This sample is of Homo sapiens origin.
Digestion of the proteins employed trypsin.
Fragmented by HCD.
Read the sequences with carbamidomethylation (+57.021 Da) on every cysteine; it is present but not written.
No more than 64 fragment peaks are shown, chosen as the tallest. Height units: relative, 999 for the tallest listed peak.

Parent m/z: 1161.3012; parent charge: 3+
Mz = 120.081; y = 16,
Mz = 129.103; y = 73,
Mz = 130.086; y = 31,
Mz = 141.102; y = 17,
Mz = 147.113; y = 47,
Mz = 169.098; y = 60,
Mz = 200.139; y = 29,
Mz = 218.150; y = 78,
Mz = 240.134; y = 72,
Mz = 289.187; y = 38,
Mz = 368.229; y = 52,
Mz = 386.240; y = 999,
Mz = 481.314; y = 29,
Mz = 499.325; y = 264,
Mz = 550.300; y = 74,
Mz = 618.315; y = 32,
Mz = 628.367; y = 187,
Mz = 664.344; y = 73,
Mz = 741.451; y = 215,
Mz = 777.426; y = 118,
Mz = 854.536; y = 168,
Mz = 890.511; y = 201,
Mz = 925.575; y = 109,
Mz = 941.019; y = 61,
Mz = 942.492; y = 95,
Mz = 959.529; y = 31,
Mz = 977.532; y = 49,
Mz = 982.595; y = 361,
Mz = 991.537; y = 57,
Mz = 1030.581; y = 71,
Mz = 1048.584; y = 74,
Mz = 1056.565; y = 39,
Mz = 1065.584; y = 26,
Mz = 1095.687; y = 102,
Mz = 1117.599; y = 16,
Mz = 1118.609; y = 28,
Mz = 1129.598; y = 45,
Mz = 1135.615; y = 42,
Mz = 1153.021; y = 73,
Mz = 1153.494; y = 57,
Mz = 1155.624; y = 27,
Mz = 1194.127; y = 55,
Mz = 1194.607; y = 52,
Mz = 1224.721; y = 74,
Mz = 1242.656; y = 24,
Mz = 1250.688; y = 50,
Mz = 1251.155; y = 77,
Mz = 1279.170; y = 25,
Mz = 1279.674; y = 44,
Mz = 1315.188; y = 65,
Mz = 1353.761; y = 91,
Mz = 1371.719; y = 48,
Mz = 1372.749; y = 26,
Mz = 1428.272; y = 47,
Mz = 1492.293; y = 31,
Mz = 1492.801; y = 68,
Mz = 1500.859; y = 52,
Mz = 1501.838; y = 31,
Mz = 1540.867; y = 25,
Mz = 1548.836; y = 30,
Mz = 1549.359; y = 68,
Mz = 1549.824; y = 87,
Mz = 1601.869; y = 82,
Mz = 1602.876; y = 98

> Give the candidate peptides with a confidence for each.
AVIEHNLLSASKLYNNITFEELGALLEIPAAK - 0.99

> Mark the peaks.
y4 (386.240), y10 (982.595), y5 (499.325), y7 (741.451), b8 (890.511), y6 (628.367), y8 (854.536), b7 (777.426), y9 (925.575), y11 (1095.687), y15+i (1602.876), y13 (1353.761), y15 (1601.869), y2 (218.150), b5 (550.300), y12 (1224.721), b10 (1048.584), b6 (664.344), y1-18 (129.103), int(PAA) (240.134), b27^2+i (1492.801), b17^2 (941.019), int(PA) (169.098), b18^2 (991.537), b21^2 (1194.127), y4-18 (368.229), y1 (147.113), b20^2 (1129.598), b23^2+i (1279.674), b11 (1135.615), b19-17^2 (1056.565), y3 (289.187), b9-18 (959.529), b27^2 (1492.293), y1-17 (130.086), b28^2 (1548.836), y2-18 (200.139), parent-17^3 (1155.624), b23^2 (1279.170), int(PA-28) (141.102), F immonium (120.081), b11-18 (1117.599)

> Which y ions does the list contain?
y1, y2, y3, y4, y5, y6, y7, y8, y9, y10, y11, y12, y13 and y15.